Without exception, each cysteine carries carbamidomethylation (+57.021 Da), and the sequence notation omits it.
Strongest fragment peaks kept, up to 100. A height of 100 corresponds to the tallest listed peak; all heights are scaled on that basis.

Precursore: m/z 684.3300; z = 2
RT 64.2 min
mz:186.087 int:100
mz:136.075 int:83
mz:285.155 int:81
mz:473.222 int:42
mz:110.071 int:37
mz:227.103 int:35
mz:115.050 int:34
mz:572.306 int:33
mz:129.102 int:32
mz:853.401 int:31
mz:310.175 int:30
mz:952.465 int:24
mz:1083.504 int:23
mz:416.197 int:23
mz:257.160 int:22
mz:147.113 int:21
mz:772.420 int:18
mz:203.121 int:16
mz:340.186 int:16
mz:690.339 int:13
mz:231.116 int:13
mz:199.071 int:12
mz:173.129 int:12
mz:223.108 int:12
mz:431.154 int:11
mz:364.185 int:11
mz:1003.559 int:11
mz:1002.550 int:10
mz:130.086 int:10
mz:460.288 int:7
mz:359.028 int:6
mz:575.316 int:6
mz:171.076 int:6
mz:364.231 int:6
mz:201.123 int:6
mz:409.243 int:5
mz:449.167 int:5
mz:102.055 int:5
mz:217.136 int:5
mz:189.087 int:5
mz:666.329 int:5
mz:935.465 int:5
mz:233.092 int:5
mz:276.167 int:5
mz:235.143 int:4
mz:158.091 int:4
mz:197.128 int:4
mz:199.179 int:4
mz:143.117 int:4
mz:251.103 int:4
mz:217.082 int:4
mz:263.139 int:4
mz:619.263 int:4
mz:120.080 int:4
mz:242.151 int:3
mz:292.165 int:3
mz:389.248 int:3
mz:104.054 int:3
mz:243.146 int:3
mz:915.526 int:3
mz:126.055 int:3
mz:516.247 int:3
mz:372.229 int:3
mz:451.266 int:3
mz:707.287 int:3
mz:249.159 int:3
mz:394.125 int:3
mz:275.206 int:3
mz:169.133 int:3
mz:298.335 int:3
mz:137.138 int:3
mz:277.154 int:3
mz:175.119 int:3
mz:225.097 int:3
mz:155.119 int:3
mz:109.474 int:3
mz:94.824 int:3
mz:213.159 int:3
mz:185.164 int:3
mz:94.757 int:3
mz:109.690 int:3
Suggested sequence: (+43.01)-AAVMVYDDANKK
ID confidence: fairly high
Modified residues: carbamylation on the N-terminus
Molecular formula: C58H94N16O20S
Calculated monoisotopic mass: 1366.6551 Da
Precursor mass error: -7.1 ppm
Explained intensity: 56%
From protein: Protein enabled homolog (ENAH, Q8N8S7)
Species: Homo sapiens
Measured neutral mass: 1366.645 Da
Residues whose order the peaks leave open: none
Ions assigned:
mz,ion
147.113,y1
275.206,y2
389.248,y3
460.288,y4
575.316,y5
690.339,y6
853.401,y7
952.465,y8
1083.504,y9
115.050,b1
186.087,b2
285.155,b3
416.197,b4
129.102,y1-18
130.086,y1-17
372.229,y3-17
158.091,a2
257.160,a3
203.121,int VM-28
231.116,int VM
235.143,int VY-28
243.146,int NK
263.139,int VY
394.125,int YDD
104.054,Imm-M
136.075,Imm-Y

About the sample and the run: The sample was obtained from Homo sapiens. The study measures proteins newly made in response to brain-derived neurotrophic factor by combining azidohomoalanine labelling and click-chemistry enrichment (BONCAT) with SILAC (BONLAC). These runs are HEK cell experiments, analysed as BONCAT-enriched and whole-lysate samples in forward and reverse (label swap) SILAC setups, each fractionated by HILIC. Sample conditions: material: cultured cells; fraction: HILIC fraction 9. Cleaved with trypsin. Fragmentation by HCD.